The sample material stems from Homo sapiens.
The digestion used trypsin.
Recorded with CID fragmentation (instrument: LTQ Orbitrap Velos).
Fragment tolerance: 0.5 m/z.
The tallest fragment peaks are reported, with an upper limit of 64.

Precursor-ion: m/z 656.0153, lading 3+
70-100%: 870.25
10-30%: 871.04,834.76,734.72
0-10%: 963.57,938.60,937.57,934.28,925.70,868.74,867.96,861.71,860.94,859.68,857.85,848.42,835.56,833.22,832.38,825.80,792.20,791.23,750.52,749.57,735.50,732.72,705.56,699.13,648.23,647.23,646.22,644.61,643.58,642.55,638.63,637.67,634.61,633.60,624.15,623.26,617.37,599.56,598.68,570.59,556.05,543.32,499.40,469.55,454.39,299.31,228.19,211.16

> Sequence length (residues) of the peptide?
Its length is 19 residues.

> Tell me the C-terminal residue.
Residue: lysine (K).

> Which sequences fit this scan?
VQASLAANTFTITGHAETK(+6.02)
Chance of being right: 0.99

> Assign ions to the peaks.
228.19 b2; 699.13 y13^2+; 734.72 y14^2+; 791.23 y15^2+; 834.76 y16^2+; 860.94 y17-H2O^2+; 870.25 y17^2+; 934.28 y18^2+